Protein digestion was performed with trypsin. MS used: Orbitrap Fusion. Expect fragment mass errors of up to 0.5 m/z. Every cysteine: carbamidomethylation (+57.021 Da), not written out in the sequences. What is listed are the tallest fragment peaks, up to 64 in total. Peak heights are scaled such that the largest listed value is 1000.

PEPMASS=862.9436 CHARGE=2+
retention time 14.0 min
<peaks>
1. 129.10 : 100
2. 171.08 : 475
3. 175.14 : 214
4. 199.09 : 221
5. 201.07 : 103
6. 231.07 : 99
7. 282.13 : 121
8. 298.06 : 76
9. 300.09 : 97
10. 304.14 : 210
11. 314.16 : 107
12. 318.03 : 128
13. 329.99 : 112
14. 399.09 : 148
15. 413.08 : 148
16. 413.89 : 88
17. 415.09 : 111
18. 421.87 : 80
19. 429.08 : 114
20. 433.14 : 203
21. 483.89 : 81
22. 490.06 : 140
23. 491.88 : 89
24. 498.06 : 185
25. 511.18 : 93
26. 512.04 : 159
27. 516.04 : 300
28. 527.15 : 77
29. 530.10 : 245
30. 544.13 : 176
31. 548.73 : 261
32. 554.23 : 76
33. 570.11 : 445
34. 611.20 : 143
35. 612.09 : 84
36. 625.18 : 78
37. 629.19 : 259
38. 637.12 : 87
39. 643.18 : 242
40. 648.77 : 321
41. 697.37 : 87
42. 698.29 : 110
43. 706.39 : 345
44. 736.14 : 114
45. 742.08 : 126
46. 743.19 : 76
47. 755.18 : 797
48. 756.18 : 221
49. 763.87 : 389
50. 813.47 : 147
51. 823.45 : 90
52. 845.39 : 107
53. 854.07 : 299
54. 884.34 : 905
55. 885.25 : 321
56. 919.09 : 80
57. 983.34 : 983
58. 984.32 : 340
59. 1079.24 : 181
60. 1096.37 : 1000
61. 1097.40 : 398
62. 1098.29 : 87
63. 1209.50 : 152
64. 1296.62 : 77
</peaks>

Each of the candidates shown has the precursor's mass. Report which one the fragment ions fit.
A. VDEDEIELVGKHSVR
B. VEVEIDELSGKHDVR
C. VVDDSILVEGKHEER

VVDDSILVEGKHEER, option C. Matched fragment ions of the b and y series: 4 for A, 3 for B and 23 for C.

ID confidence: secure
Fragment ions: 1096.37 = y9 | 983.34 = y8 | 884.34 = y7 | 755.18 = y6 | 171.08 = a2 | 570.11 = y4 | 1097.40 = y9 M+1 | 763.87 = y13^2 | 706.39 = y12^2 | 984.32 = y8 M+1 | 885.25 = y7 M+1 | 648.77 = y11^2 | 516.04 = b5 | 854.07 = prec-H2O^2 | 548.73 = y9^2 | 629.19 = b6 | 199.09 = b2 | 756.18 = y6 M+1 | 175.14 = y1 | 304.14 = y2 | 433.14 = y3 | 498.06 = b5-H2O | 1209.50 = y10 | 813.47 = y14^2 | 611.20 = b6-H2O | 742.08 = b7 | 429.08 = b4 | 415.09 = y3-H2O | 698.29 = y5 | 314.16 = b3 | 823.45 = b8-H2O | 1296.62 = y11 | 743.19 = b7 M+1